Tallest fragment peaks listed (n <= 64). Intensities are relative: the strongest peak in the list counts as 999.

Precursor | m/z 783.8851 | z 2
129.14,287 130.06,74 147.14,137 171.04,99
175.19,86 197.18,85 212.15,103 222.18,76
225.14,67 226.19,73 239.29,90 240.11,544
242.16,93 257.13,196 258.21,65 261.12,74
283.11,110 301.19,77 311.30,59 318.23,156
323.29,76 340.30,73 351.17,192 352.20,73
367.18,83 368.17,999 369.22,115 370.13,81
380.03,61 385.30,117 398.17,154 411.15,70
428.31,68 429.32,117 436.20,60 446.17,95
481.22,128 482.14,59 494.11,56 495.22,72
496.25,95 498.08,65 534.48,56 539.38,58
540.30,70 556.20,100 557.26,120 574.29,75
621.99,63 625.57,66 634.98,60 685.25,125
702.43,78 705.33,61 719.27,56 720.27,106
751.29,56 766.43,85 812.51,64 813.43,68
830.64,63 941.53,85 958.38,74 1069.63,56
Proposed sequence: (-nh3)-QQQLQQQQQQGNK
Confidence in the match: 0.99
PTMs: ammonia loss on the N-terminus
Molecular formula: C63H103N23O24
Precursor mass error: +0.6 ppm
Bond coverage: 10 of 12
Source protein: Microtubule cross-linking factor 3 (Mtcl3, Q6NZL0)
Observed mass: 1565.756 Da
Order not fixed by the main ion series: Q1-Q2
Assigned peaks: 129.14 [y(1)-18], 147.14 [y(1)], 212.15 [a(2)], 222.18 [b(2)-18], 240.11 [b(2)], 261.12 [y(2)], 301.19 [y(3)-17], 318.23 [y(3)], 340.30 [a(3)], 351.17 [b(3)-17], 368.17 [b(3)], 369.22 [b(3) M+1], 428.31 [y(4)-18], 429.32 [y(4)-17], 446.17 [y(4)], 481.22 [b(4)], 556.20 [y(5)-18], 557.26 [y(5)-17], 574.29 [y(5)], 685.25 [y(6)-17], 702.43 [y(6)], 719.27 [b(6)-18], 720.27 [b(6)-17], 812.51 [y(7)-18], 813.43 [y(7)-17], 941.53 [y(8)-17], 958.38 [y(8)]

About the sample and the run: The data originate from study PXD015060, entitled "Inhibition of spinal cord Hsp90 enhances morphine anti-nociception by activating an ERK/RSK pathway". Derived from Mus musculus. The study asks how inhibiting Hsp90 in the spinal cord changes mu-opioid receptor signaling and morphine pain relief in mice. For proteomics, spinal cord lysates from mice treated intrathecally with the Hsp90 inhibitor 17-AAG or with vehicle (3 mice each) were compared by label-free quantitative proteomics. Spinal cord lysates (100 µg) separated by 10% SDS-PAGE, Coomassie stained, each lane cut into six slices, in-gel trypsin digestion, C18 desalting; LC-MS/MS on Orbitrap Fusion Lumos. Recorded for this sample: material: spinal cord lysate; extract: SDS-PAGE gel slice, in-gel trypsin digest. The instrument used was Orbitrap Fusion Lumos. The fragment scans are low resolution (about ±0.5 m/z).